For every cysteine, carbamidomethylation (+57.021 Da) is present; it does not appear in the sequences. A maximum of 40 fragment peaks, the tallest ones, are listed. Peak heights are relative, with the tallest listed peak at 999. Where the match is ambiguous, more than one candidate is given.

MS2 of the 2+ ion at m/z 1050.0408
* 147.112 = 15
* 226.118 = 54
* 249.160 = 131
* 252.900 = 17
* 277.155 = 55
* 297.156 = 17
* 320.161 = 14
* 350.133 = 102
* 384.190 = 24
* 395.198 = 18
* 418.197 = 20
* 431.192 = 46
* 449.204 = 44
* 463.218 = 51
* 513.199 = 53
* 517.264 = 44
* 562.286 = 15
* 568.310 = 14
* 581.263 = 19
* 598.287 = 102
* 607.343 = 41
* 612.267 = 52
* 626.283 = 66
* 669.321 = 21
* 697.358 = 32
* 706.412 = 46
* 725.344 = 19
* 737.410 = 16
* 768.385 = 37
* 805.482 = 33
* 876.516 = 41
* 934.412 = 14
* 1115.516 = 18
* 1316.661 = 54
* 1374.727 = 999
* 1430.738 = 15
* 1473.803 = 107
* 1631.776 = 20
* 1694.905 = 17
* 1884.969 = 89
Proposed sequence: YIEGYVPSQADAVVFEALK, confident, 99%
Modified residues: none
Monoisotopic mass: 2098.0623 Da
Matched intensity: 75%
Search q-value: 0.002
Source protein: Elongation factor 1 beta central acidic region eukaryote domain-containing protein (NEMVEDRAFT_v1g173281, A7SQR0)
Location: 24-42
Termini: one end was not made by the enzyme
Order not shown by the fragments: Y1-I2, E3-G4, P7-D11, F15-L18
Peak identities: 1374.727: y13, 249.160: a2, 1473.803: y14, 350.133: internal EGY, 598.287: a5, 626.283: b5, 277.155: b2, 463.218: b4, 706.412: y6, 449.204: internal EGYV, 876.516: y8, 607.343: y5, 805.482: y7, 697.358: a6, 384.190: internal PSQA, 725.344: b6, 737.410: y14(2+), 147.112: y1, 320.161: internal GYV

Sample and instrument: Taxon: Nematostella vectensis. The peptides come from proteins digested with trypsin. The instrument was Q Exactive. Fragments with a clear isotope pattern were recalculated as singly charged ions.